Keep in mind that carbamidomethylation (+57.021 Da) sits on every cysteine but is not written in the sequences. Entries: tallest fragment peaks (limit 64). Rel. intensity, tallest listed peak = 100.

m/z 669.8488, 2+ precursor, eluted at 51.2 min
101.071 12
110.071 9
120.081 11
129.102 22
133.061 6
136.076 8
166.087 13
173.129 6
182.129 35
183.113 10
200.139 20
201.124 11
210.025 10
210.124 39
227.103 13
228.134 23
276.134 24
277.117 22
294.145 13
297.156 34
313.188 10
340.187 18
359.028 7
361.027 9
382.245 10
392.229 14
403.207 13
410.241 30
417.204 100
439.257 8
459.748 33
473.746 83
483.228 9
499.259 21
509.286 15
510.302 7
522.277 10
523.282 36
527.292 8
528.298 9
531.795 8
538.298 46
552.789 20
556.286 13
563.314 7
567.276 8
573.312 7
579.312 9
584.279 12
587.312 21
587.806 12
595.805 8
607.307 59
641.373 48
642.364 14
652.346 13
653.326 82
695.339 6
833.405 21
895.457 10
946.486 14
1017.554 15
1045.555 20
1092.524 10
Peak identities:
166.087,y1 +F
294.145,y2 +Q
607.307,b6
833.405,b8 +PE
417.204,b8^2
946.486,b9 +I
473.746,b9^2
1045.555,b10 +V
523.282,b10^2
587.312,b11^2 +Q
276.134,y2-H2O
277.117,y2-NH3
579.312,a6
1017.554,a10
340.187,int PEI
439.257,int PEIV
101.071,Q immonium
110.071,H immonium
120.081,F immonium
Candidate: AARNGHPEIVQF
Confidence in the match: 90%
Also possible: none
Share of listed intensity explained: 40%; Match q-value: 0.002; Source protein: NAD-capped RNA hydrolase NUDT12 (NUDT12, Q9BQG2); Location: 53-64; Order taken from the database: A1-H6, P7-E8

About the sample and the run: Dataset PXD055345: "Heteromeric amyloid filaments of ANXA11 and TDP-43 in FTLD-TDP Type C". Organism of origin: Homo sapiens. The sample: material: prefrontal cortex, sarkosyl-insoluble filament extract; clinical group: FTLD-TDP type C; extract: sarkosyl-insoluble, chymotrypsin digest; fraction: 2. Enzyme: chymotrypsin. Measured on Q Exactive Plus (HCD).